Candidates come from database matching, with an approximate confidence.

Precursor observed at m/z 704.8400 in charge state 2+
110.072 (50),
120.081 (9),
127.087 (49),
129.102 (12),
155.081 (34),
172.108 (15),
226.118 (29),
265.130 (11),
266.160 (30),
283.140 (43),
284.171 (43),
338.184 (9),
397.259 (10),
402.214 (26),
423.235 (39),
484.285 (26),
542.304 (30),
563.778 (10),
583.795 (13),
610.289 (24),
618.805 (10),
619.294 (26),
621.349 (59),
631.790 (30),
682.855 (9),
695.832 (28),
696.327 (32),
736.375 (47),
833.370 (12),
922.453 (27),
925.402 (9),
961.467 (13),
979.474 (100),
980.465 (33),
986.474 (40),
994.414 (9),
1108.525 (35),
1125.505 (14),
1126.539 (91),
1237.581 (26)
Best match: GPQFGWDHSLHK
Conf.: 0.99
Modifications: none | Formula: C65H89N19O17 | Theoretical neutral mass: 1407.6684 Da | Error: -2.1 ppm | Intensity explained: 79% | Source protein: DDB1- and CUL4-associated factor 12 (DCAF12, Q5T6F0) | Organism: Homo sapiens | Precursor neutral mass: 1407.665 Da | Order not shown by the fragments: G1-P2
Peak annotations: y2 = 284.171; y3 = 397.259; y4 = 484.285; y5 = 621.349; y6 = 736.375; y7 = 922.453; y8 = 979.474; y9 = 1126.539; y9^2 = 563.778; b2 = 155.081; b3 = 283.140; b8 = 925.402; b10 = 1125.505; b11^2 = 631.790; y1-H2O = 129.102; y2-H2O = 266.160; y8-H2O = 961.467; y9-H2O = 1108.525; y10-NH3 = 1237.581; y10-H2O^2 = 618.805; y10-NH3^2 = 619.294; b3-H2O = 265.130; b9-H2O = 994.414; a2 = 127.087; parent-H2O^2 = 695.832; parent-NH3^2 = 696.327; internal-PQ = 226.118; internal-HSL = 338.184; H immonium = 110.072; F immonium = 120.081

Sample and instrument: This one is from Homo sapiens. The spectra were recorded with HCD fragmentation.